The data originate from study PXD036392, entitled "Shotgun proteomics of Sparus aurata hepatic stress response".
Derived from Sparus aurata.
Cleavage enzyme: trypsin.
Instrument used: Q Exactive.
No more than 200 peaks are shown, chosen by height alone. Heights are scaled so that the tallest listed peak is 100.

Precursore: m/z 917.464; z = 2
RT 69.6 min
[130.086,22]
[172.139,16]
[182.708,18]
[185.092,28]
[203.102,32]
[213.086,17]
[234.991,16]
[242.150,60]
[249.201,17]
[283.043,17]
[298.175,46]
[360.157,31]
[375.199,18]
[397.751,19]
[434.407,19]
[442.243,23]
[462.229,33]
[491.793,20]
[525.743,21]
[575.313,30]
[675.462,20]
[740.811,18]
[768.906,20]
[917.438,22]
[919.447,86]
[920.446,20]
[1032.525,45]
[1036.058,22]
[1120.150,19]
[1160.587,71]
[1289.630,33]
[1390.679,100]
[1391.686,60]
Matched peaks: 185.092 b2-H2O+, 203.102 b2+, 242.150 internal LQ, 298.175 b3-H2O+, 375.199 y3+, 462.229 y4+, 575.313 y5+, 919.447 y8+, 920.446 y8+ iso1, 1032.525 y9+, 1160.587 y10+, 1289.630 y11+, 1390.679 y12+, 1391.686 y12+ iso1
Call: TTLQTEQLNTELSAER
Confidence in the match: 99%
Other candidates: none close
Molecular formula: C75H128N22O31; Bonds covered: 9 of 15; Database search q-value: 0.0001; Protein match: Myosin-9 (MYH9, A0A671YFK1); Protein positions: 1759-1774